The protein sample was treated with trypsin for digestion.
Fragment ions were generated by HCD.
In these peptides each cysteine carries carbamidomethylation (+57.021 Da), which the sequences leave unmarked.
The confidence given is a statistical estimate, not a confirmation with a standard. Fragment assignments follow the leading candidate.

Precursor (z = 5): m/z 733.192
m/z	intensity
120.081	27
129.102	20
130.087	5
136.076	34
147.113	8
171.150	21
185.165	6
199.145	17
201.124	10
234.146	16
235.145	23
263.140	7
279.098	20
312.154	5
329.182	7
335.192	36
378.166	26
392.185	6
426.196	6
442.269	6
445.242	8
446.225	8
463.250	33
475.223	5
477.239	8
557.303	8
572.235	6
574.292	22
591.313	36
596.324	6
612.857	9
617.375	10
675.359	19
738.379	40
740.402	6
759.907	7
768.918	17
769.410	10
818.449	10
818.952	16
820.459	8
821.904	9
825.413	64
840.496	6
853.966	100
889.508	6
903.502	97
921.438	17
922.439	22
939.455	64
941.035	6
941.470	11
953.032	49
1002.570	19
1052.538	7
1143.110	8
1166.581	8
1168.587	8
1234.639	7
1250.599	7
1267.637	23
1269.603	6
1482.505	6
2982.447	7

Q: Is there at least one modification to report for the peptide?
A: None.

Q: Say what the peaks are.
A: y1 (147.11); y2 (234.15); y3 (335.19); y4 (463.25); y5 (591.31); y6 (738.38); y7 (825.41); y8 (939.46); y9 (1052.54); y10 (1166.58); y11 (1267.64); b5 (617.38); b13 2+ (768.92); b14 2+ (818.45); b15 2+ (853.97); b16 2+ (903.50); b17 2+ (953.03); b18 2+ (1002.57); y1-H2O (129.10); y1-NH3 (130.09); y4-H2O (445.24); y4-NH3 (446.23); y8-H2O (921.44); y11-NH3 (1250.60); b13-H2O 2+ (759.91); internal-VV-CO (171.15); internal-VV (199.15); internal-SL (201.12); internal-VY-CO (235.15); internal-VY (263.14); internal-YD (279.10); internal-ITN (329.18); internal-VYD (378.17); internal-YDI (392.19); internal-ITNL (442.27); F immonium (120.08); Y immonium (136.08); b14 2+ 13C (818.95)

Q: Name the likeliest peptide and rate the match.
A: FRSLIPSYIRDSTVAVVVYDITNLNSFQQTSK [0.99]

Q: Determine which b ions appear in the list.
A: b5, b13, b14, b15, b16, b17 and b18.